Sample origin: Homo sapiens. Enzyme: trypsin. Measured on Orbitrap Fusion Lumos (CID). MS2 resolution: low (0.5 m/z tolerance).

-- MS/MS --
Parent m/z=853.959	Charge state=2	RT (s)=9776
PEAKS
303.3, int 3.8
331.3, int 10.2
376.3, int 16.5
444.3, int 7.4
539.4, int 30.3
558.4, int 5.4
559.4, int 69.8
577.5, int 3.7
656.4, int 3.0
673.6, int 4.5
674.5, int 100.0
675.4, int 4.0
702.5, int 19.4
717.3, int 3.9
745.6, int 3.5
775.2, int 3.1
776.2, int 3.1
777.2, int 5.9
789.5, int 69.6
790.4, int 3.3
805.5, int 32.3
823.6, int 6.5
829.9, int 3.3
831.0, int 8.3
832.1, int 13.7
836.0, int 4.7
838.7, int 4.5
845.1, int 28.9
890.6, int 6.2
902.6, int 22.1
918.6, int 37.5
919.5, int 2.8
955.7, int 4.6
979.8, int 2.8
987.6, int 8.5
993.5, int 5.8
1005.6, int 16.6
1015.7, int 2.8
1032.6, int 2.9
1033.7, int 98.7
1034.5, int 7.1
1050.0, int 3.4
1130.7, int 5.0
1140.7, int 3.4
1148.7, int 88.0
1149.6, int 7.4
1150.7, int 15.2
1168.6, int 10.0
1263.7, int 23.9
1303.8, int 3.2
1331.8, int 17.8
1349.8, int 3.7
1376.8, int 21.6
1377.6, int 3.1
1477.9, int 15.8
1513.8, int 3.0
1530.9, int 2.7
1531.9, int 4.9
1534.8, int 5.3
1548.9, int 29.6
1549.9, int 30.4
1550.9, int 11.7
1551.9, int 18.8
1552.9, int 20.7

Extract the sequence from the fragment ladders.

Precursor at m/z 853.959 and 2+, hence neutral mass 1705.903 Da.

y ions in order from the C-terminus, measured from water plus a proton (19.018):
y1 376.3: +357.3 = K(+229.16)
y2 539.4: +163.1 = Y
y3 702.5: +163.1 = Y
y4 789.5: +87.0 = S
y5 902.6: +113.1 = L/I
y6 1033.7: +131.1 = M
y7 1148.7: +115.0 = D
y8 1263.7: +115.0 = D
y9 1376.8: +113.1 = L/I
From: last y ion; to: whole peptide (MH+); difference: 330.1 = T with the terminal +229.16

b series, reading in from the N-terminus, initial value a proton (1.007):
b1 331.3: +330.3 = T with the terminal +229.16
b2 444.3: +113.0 = L/I
b3 559.4: +115.1 = D
b4 674.5: +115.1 = D
b5 805.5: +131.0 = M
b6 918.6: +113.1 = L/I
b7 1005.6: +87.0 = S
b8 1168.6: +163.0 = Y
b9 1331.8: +163.2 = Y
How far from the last b ion to MH+ minus water? 357.1 = K(+229.16)

Sequence matched: [+229.1629]-TLDDMISYYK[+229.1629] (theoretical mass 1705.900 Da). The masses do not tell L from I, so that choice is not read from the ladders.

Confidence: 0.99
Interpreted peaks: 303.3 = a1 | 331.3 = b1 | 376.3 = y1 | 444.3 = b2 | 539.4 = y2 | 559.4 = b3 | 656.4 = b4-H2O | 674.5 = b4 | 675.4 = b4 M+1 | 702.5 = y3 | 789.5 = y4 | 790.4 = y4 M+1 | 805.5 = b5 | 845.1 = prec-H2O(2+) | 890.6 = a6 | 902.6 = y5 | 918.6 = b6 | 919.5 = b6 M+1 | 987.6 = b7-H2O | 1005.6 = b7 | 1015.7 = y6-H2O | 1033.7 = y6 | 1034.5 = y6 M+1 | 1130.7 = y7-H2O | 1140.7 = a8 | 1148.7 = y7 | 1149.6 = y7 M+1 | 1150.7 = b8-H2O | 1168.6 = b8 | 1263.7 = y8 | 1303.8 = a9 | 1331.8 = b9 | 1376.8 = y9 | 1377.6 = y9 M+1